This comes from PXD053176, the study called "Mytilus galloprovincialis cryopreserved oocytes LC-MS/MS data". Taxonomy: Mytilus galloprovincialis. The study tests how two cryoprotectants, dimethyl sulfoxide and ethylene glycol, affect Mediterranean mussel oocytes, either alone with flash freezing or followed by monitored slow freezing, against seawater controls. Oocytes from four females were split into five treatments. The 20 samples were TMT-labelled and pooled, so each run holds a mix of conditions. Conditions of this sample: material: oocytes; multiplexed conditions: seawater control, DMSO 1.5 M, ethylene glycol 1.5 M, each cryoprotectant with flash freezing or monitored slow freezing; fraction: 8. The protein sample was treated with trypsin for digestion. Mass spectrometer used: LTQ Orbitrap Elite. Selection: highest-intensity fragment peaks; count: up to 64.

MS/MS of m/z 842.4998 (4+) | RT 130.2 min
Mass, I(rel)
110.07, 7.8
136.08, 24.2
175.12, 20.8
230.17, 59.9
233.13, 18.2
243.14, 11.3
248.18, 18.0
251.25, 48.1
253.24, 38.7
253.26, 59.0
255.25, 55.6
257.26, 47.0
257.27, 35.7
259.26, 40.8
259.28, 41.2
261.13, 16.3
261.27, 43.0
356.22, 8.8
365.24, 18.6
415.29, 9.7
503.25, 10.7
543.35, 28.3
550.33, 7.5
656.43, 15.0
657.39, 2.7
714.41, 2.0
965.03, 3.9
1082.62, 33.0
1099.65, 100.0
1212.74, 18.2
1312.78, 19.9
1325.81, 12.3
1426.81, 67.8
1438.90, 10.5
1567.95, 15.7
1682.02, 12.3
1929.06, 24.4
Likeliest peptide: (tmt)-K(tmt)GQLYTYNPYIEIIIPNK(tmt)ENIR (very likely, 90%)
Modifications: a TMT 6/10/11-plex tag on the N-terminus, a TMT 6/10/11-plex tag on K1 and a TMT 6/10/11-plex tag on K18
Calculated mass: 3365.9320 Da
Backbone bonds with an ion: 8 of 21
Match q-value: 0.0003
Protein: Vitellogenin domain-containing protein (MGAL_10B076141, A0A8B6HLJ4)
Protein positions: 1076-1097
Residues the ladder does not order: K1-Y7, P9-I11, P16-I21
Annotated peaks:
  175.12 y1
  1099.65 y7
  550.33 y7^2
  1212.74 y8
  1325.81 y9
  1438.90 y10
  1567.95 y11
  1312.78 b7
  1426.81 b8
  1929.06 b12
  965.03 b12^2
  1082.62 y7-17
  356.22 internal IEI
  503.25 internal PYIE
  136.08 Imm-Y
  230.17 whole tag